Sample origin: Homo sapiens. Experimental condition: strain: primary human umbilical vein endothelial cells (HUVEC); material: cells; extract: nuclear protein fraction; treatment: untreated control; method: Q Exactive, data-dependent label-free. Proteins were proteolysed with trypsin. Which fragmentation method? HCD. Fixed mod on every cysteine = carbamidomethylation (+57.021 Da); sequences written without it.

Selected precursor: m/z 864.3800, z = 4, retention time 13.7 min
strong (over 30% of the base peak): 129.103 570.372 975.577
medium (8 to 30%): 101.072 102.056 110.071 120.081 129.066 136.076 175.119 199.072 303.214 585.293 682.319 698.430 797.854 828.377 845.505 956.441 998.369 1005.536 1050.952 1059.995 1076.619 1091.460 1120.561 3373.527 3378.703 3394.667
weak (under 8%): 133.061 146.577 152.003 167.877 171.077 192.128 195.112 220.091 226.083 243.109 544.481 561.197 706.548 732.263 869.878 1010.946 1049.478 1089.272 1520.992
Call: KQEAQNEQTSEPSNM[Oxidation]DGNSGDADCFQPAVKR
Probability correct: 90%
Close rivals: none close
Mods: oxidation on M15; Molecular formula: C137H216N44O57S2; Calculated mass: 3453.4797 Da; Error: +3.2 ppm; Bonds covered: 12 of 30; Protein: General transcription factor IIH subunit 1 (GTF2H1, P32780); Protein positions: 321-351; Neutral mass: 3453.491 Da
Interpreted peaks: {"101.07": "imm(Q)", "102.06": "imm(E)", "120.08": "b2-H2O++", "175.12": "y1", "243.11": "internal-QN", "303.21": "y2", "561.20": "internal-PSNM[Oxidation]D", "570.37": "y5", "585.29": "b5", "682.32": "y12++", "698.43": "y6", "828.38": "b7", "845.51": "y7", "956.44": "b8", "1005.54": "y8", "1091.46": "y20++", "1120.56": "y9"}